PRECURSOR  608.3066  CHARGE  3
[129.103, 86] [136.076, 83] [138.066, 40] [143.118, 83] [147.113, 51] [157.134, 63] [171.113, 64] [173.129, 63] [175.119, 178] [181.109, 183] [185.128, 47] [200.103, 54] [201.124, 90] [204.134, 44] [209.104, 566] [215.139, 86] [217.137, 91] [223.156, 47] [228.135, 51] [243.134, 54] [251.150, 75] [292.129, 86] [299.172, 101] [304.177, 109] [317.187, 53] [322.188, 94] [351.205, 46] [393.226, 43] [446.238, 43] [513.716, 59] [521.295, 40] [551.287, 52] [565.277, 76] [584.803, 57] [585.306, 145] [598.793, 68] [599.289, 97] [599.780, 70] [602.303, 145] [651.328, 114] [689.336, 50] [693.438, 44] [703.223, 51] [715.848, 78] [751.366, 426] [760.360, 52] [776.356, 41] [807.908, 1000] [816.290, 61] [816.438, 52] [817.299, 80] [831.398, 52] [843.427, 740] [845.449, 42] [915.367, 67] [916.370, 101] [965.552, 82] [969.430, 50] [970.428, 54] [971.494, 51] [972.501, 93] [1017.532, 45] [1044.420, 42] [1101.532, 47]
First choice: HAIAEAEREGALEEAAR
Confidence in the match: 99%
Calculated mass: 1821.8969 Da; Precursor error: +0.6 ppm; Explained intensity: 58%; Bond coverage: 8 of 16; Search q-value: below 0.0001; Observed mass: 1821.898 Da; Stretches of unproven order: A6-E7, R8-E13, E14-A16
Assignments:
[129.103, 86] [?] [136.076, 83] [?] [138.066, 40] [?] [143.118, 83] [?] [147.113, 51] [?] [157.134, 63] [int AI-28] [171.113, 64] [?] [173.129, 63] [?] [175.119, 178] [y1] [181.109, 183] [a2] [185.128, 47] [int AI] [200.103, 54] [?] [201.124, 90] [?] [204.134, 44] [?] [209.104, 566] [b2] [215.139, 86] [int LE-28] [217.137, 91] [?] [223.156, 47] [?] [228.135, 51] [?] [243.134, 54] [int LE] [251.150, 75] [?] [292.129, 86] [?] [299.172, 101] [?] [304.177, 109] [b3-18] [317.187, 53] [?] [322.188, 94] [b3] [351.205, 46] [?] [393.226, 43] [b4] [446.238, 43] [y4] [513.716, 59] [?] [521.295, 40] [?] [551.287, 52] [y10^2+] [565.277, 76] [?] [584.803, 57] [?] [585.306, 145] [?] [598.793, 68] [?] [599.289, 97] [?] [599.780, 70] [?] [602.303, 145] [precursor-18^3+] [651.328, 114] [y12^2+] [689.336, 50] [b13^2+] [693.438, 44] [?] [703.223, 51] [?] [715.848, 78] [y13^2+] [751.366, 426] [y14^2+] [760.360, 52] [?] [776.356, 41] [?] [807.908, 1000] [y15^2+] [816.290, 61] [?] [816.438, 52] [?] [817.299, 80] [?] [831.398, 52] [?] [843.427, 740] [y16^2+] [845.449, 42] [?] [915.367, 67] [?] [916.370, 101] [?] [965.552, 82] [?] [969.430, 50] [?] [970.428, 54] [?] [971.494, 51] [?] [972.501, 93] [?] [1017.532, 45] [?] [1044.420, 42] [?] [1101.532, 47] [?]

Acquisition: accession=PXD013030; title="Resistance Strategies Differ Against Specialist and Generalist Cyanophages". Conditions of this sample: organism: Synechococcus; treatment: cyanophage infection. Peptides were generated by digestion with trypsin. Instrument: Q Exactive, HCD.